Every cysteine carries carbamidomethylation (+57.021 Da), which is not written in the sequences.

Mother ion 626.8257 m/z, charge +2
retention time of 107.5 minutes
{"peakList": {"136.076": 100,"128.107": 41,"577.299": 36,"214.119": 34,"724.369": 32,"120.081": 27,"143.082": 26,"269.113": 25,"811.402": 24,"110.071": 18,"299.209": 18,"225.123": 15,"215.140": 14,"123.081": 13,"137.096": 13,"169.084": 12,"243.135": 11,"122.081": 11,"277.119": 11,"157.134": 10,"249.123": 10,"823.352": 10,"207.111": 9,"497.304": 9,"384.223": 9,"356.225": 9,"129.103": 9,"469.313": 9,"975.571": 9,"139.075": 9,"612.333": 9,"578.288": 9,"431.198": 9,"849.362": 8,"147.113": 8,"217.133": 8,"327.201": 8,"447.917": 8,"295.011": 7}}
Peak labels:
269.11: y2 +YS
143.08: b2 +AA
214.12: b3 +A
327.20: b4 +I
384.22: b5 +G
497.30: b6 +I
612.33: b7 +D
299.21: a4
469.31: a6
136.08: Imm-Y
Hits:
1. AAAIGIDLGTTYS: near certain, 99%
Formula: C55H89N13O20; Theoretical neutral mass: 1251.6347 Da; Mass error: +1.7 ppm; Share of listed intensity explained: 38%; Bonds covered: 7 of 12; Measured neutral mass: 1251.637 Da; Cleavage: one end was not made by the enzyme; Order not fixed by the main ion series: L8-T11, Y12-S13

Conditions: Proteins were proteolysed with trypsin. Peptides were fragmented with HCD.